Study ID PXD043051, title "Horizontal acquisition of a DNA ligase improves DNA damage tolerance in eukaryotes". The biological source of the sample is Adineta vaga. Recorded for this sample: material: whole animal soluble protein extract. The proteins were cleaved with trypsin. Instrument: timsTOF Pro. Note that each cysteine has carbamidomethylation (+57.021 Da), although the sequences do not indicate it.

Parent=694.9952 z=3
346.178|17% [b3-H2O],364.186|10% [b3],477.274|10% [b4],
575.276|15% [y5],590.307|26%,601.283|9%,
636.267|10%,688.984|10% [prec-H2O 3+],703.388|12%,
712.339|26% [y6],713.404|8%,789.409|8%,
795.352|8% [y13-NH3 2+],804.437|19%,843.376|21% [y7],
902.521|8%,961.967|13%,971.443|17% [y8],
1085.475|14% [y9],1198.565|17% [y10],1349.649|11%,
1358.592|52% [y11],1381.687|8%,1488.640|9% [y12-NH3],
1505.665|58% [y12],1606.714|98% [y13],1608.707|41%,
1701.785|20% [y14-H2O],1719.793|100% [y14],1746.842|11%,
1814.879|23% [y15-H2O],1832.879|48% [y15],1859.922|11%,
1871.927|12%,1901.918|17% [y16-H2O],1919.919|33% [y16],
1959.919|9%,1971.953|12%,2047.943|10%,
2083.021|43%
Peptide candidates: {"YSILTFCINQMHDGVER": 0.99}
PTMs: only the fixed ones
Formula: C90H139N25O28S2
Calculated monoisotopic mass: 2081.9663 Da
Intensity explained: 69%
Bond coverage: 12 of 16
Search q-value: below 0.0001
Precursor neutral mass: 2081.964 Da
Order not shown by the fragments: D13-R17